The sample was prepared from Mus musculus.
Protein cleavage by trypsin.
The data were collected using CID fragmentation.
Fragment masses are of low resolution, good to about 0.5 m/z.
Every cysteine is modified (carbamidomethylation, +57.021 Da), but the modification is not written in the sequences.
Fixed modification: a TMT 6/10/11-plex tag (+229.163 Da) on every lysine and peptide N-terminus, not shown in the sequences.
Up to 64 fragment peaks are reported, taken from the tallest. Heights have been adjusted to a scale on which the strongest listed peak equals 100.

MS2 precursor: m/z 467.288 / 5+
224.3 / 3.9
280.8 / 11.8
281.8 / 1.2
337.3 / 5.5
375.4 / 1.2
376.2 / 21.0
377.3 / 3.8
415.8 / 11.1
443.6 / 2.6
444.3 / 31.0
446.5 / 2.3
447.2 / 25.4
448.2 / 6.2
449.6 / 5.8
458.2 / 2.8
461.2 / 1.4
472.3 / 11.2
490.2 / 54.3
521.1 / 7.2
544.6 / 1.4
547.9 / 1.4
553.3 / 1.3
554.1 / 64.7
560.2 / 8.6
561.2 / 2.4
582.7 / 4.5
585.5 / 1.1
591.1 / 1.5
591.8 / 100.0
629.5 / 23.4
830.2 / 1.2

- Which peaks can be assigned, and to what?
  376.2 y1 +K, 447.2 y2 +A, 224.3 y2 2+, 560.2 y3 +I, 280.8 y3 2+, 337.3 y4 2+ +I, 443.6 y6 2+ +IV, 521.1 b9 3+, 554.1 b10 3+ +V, 591.8 b11 3+ +I, 629.5 b12 3+ +I, 377.3 y1 iso1, 448.2 y2 iso1, 561.2 y3 iso1

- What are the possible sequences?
  KDHSHTPWIVIIAK
Estimated confidence: 0.99

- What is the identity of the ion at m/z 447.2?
  It is y2 at m/z 447.2: the last 2 residues (AK), charge 1+.

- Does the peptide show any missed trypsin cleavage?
  Number missed: 1, directly after K1.

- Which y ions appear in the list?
  y1, y2, y3, y4 and y6.